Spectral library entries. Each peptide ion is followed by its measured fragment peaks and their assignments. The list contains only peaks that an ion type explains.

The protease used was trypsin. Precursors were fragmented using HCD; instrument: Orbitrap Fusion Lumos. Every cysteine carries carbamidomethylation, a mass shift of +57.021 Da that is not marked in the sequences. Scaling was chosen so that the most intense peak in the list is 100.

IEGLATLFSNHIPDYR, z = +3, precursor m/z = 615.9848
171.112 : 5 [GL internal]
175.117 : 5 [y1]
187.070 : 6 [EG internal]
215.138 : 47 [a2]
242.149 : 8 [GLA internal]
243.132 : 25 [b2]
300.154 : 32 [b3]
321.154 : 8 [y2-17]
338.180 : 100 [y2]
550.259 : 52 [y4]
663.342 : 14 [y5]
681.837 : 11 [y11(2+)]
717.358 : 10 [y12(2+)]
717.859 : 13 [y12(2+) iso1]
800.398 : 13 [y6]
802.407 : 12 [y14(2+)]
802.913 : 18 [y14(2+) iso1]
857.921 : 6 [y15-18(2+)]
914.439 : 7 [y7]
1001.471 : 23 [y8]
1148.542 : 26 [y9]
1261.620 : 13 [y10]
1362.679 : 11 [y11]
Reliability: 0.99